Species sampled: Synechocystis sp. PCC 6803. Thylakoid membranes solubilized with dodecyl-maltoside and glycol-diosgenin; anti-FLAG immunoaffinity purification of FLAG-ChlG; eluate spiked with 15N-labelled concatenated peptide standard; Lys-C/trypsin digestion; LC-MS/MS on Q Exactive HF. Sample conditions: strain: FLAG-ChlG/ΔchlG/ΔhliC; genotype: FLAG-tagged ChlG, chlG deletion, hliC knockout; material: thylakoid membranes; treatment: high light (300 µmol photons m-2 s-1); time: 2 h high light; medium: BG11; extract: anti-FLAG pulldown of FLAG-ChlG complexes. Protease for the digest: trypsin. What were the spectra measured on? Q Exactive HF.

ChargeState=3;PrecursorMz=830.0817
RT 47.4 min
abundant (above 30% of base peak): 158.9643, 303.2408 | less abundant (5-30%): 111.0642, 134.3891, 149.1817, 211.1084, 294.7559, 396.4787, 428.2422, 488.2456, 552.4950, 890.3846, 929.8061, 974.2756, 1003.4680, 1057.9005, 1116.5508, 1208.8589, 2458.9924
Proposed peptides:
1) QAGQTKPNGETFLIITDGEPTDR: weak, 60%
Ions assigned: 488.25 is y4; 890.38 is y8; 1003.47 is y9; 1116.55 is y10